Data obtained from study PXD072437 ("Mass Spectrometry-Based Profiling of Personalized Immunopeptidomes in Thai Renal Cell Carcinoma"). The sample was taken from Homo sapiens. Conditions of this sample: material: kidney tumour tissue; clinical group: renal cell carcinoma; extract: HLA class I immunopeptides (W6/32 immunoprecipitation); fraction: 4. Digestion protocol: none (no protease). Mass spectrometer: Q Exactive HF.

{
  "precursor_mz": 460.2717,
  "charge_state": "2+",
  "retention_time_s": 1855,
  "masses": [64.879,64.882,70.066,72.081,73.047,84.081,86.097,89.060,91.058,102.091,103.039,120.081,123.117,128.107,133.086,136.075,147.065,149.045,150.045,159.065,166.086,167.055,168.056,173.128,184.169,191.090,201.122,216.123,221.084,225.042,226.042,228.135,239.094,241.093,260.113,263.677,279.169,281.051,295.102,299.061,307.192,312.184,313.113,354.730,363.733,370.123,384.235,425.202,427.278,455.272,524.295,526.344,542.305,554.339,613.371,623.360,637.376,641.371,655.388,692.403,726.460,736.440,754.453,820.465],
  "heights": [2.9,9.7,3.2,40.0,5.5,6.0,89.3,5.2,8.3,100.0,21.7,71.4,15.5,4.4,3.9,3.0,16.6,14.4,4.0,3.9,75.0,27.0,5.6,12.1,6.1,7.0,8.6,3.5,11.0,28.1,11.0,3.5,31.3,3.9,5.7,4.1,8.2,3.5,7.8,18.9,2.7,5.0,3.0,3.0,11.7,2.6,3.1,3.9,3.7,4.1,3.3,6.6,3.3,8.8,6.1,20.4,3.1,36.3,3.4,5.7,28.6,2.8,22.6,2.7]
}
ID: VQRAVSLF
Reliability: secure, 98%
Molecular formula: C42H70N12O11; Error: +0.2 ppm; Explained intensity: 51%; Cleavages seen: 7 of 7; Species: Homo sapiens; Measured neutral mass: 918.529 Da; Order taken from the database: none
Peak identities:
  72.081 V immonium
  86.097 L/I immonium
  120.081 F immonium
  166.086 y1
  173.128 internal SL-CO
  201.122 internal SL
  228.135 b2
  279.169 y2
  312.184 b6-H2O²⁺
  384.235 b3
  427.278 a4
  455.272 b4
  526.344 a5
  554.339 b5
  613.371 a6
  623.360 b6-H2O
  641.371 b6
  692.403 y6
  726.460 a7
  736.440 b7-H2O
  754.453 b7
  820.465 y7